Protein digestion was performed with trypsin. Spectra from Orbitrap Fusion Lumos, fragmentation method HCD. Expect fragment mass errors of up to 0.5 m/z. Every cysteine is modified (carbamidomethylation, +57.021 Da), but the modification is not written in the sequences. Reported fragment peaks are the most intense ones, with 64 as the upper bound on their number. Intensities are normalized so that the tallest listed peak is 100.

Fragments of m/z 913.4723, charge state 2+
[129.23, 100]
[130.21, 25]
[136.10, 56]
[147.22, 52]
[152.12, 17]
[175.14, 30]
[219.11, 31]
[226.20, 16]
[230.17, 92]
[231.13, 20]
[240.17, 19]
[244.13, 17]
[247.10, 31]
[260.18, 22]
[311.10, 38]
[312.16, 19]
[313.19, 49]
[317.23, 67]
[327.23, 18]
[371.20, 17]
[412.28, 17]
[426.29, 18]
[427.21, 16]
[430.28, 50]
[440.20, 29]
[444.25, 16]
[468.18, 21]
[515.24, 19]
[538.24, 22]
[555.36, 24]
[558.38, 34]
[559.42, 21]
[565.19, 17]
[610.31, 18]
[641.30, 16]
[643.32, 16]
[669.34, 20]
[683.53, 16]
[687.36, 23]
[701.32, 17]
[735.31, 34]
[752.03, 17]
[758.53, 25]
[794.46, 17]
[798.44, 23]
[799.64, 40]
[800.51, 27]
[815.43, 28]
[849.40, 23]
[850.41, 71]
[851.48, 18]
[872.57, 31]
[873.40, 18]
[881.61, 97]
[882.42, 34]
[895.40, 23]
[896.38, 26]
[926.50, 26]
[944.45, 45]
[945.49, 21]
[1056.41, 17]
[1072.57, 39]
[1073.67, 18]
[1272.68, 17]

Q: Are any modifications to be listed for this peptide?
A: Yes, record oxidation on M2.

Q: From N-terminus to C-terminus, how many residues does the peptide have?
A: A total of 15 residues.

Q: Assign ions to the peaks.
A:
mz,ion
147.22,y1+ +K
260.18,y2+ +I
317.23,y3+ +G
430.28,y4+ +L
558.38,y5+ +K
687.36,y6+ +E
815.43,y7+ +Q
944.45,y8+ +E
1072.57,y9+ +K
1272.68,y11+ +SL
758.53,y13++ +EN
311.10,b2+ +YM[Oxidation]
440.20,b3+ +E
641.30,b5+ +NS
669.34,y6-H2O+
798.44,y7-NH3+
926.50,y8-H2O+
412.28,y4-H2O+ or a3+
945.49,y8+ isotope
1073.67,y9+ isotope

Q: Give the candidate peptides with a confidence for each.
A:
  YM[Oxidation]ENSLKEQEKLGIK (very strong)

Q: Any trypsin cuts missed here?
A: 2 in total, after K7 and K11.

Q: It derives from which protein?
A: FKBP-type peptidyl-prolyl cis-trans isomerase FkpA (fkpA, P65765), residues 59 to 73.

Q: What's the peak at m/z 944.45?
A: m/z 944.45 is due to y8+, that is, the last 8 residues (EQEKLGIK), charge 1+.

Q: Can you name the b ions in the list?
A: b2, b3 and b5.